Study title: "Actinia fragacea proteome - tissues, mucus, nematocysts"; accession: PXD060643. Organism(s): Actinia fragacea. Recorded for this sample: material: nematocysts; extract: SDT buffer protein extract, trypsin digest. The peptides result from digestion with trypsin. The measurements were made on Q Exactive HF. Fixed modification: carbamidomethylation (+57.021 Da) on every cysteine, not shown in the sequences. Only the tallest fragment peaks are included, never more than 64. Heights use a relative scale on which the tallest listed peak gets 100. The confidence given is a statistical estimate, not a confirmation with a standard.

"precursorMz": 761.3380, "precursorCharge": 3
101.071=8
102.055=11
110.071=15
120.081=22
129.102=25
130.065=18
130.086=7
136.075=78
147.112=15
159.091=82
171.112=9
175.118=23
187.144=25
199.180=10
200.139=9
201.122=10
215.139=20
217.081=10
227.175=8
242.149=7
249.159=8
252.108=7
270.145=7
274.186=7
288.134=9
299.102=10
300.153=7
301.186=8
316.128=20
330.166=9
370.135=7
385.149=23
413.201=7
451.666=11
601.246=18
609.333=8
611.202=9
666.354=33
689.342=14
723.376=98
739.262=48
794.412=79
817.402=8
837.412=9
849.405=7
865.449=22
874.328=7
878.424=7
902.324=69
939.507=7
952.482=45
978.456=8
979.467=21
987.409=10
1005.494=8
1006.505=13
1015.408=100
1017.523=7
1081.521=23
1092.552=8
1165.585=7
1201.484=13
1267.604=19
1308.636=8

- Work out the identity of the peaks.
    175.118 y1
  274.186 y2
  609.333 y5
  666.354 y6
  723.376 y7
  794.412 y8
  865.449 y9
  952.482 y10
  1081.521 y11
  1267.604 y12
  252.108 b2
  611.202 b5
  739.262 b6
  370.135 b6^2+
  902.324 b7
  451.666 b7^2+
  1015.408 b8
  1201.484 b9
  601.246 b9^2+
  874.328 a7
  987.409 a8
  201.122 int(TV)
  217.081 int(ES)
  288.134 int(WE-CO)
  316.128 int(WE)
  101.071 imm(Q)
  102.055 imm(E)
  110.071 imm(H)
  120.081 imm(F)
  136.075 imm(Y)
  159.091 imm(W)

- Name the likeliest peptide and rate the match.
  HNDDEQYIWESAAGGSFTVR
Chance of being right: 90%
Also possible: nothing close